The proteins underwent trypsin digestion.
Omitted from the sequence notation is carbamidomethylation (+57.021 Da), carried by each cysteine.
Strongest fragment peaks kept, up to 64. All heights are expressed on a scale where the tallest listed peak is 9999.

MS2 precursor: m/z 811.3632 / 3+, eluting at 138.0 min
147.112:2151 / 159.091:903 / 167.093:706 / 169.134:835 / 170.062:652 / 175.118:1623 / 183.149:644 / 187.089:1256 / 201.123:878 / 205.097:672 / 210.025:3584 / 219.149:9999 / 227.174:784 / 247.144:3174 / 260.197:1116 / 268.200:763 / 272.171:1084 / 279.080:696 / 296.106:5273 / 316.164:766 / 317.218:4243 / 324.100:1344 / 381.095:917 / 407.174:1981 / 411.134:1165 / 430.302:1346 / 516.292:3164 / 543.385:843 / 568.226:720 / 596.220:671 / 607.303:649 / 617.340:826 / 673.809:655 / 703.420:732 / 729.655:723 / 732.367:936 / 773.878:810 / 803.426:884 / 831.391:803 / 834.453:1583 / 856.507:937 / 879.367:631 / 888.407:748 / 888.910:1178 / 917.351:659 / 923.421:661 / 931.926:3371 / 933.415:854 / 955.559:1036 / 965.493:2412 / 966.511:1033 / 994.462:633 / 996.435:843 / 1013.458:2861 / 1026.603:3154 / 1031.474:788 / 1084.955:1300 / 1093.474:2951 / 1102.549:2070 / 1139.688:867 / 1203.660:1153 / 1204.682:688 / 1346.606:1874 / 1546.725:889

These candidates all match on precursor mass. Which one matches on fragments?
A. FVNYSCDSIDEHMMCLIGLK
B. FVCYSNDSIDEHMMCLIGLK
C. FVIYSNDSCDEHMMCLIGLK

Answer: B

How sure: confident, 99%
Matched peaks: 147.112 (y(1)+ +K), 260.197 (y(2)+ +L), 317.218 (y(3)+ +G), 430.302 (y(4)+ +I), 543.385 (y(5)+ +L), 703.420 (y(6)+ +C), 834.453 (y(7)+ +M), 965.493 (y(8)+ +M), 1102.549 (y(9)+ +H), 1346.606 (y(11)+ +DE), 673.809 (y(11)++), 1546.725 (y(13)+ +SI), 773.878 (y(13)++), 831.391 (y(14)++ +D), 888.407 (y(15)++ +N), 931.926 (y(16)++ +S), 1013.458 (y(17)++ +Y), 1093.474 (y(18)++ +C), 247.144 (b(2)+ +FV), 407.174 (b(3)+ +C), 607.303 (y(10)-H2O++), 923.421 (y(16)-NH3++), 1084.955 (y(18)-NH3++), 219.149 (a(2)+), 201.123 (int SI), 227.174 (int LI), 296.106 (int CY-CO), 324.100 (int CY), 411.134 (int CYS), 888.910 (y(15)++ M+1)